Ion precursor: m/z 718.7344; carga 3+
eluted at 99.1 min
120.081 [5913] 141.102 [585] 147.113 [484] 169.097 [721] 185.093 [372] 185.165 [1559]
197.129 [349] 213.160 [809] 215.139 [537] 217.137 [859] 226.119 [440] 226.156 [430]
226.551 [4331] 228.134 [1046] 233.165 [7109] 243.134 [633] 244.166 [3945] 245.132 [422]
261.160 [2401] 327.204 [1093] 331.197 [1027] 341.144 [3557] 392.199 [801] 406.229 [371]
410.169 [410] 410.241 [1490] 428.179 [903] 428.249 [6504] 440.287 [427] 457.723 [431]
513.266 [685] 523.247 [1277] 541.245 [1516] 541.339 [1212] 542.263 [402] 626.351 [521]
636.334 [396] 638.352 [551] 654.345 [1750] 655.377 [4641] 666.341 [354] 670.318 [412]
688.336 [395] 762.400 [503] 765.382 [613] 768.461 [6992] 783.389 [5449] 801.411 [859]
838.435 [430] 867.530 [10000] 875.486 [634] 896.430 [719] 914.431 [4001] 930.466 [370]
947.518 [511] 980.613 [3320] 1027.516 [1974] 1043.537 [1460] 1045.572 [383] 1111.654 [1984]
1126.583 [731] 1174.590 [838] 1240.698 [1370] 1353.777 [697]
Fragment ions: 147.113 y1; 244.166 y2; 331.197 y3; 428.249 y4; 541.339 y5; 655.377 y6; 768.461 y7; 867.530 y8; 980.613 y9; 1111.654 y10; 1240.698 y11; 1353.777 y12; 947.518 y18++; 261.160 b2; 688.336 b7; 801.411 b8; 1043.537 b10; 1174.590 b11; 226.156 y2-H2O; 410.241 y4-H2O; 638.352 y6-NH3; 670.318 b7-H2O; 233.165 a2; 141.102 int. PA-CO; 169.097 int. PA; 185.093 int. PS; 185.165 int. IV-CO; 213.160 int. IV; 215.139 int. LE-CO; 217.137 int. MI-CO; 226.119 int. PAG; 228.134 int. IN; 243.134 int. LE; 245.132 int. MI; 327.204 int. VIN; 341.144 int. PAGD; 428.179 int. PAGDS; 440.287 int. IVIN; 120.081 imm. F
Putative peptide: FLPAGDSLLEMIVINLPSPK [99%]
PTMs: none
Molecular formula: C100H164N22O28S
Calculated mass: 2153.1806 Da
Share of listed intensity explained: 73%
Neutral mass: 2153.181 Da
Residues whose order the peaks leave open: F1-L2, P3-S7

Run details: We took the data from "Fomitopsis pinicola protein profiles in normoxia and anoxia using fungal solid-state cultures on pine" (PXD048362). The sample was taken from Fomitopsis pinicola. enzyme=trypsin. Instrument: Orbitrap Exploris 480.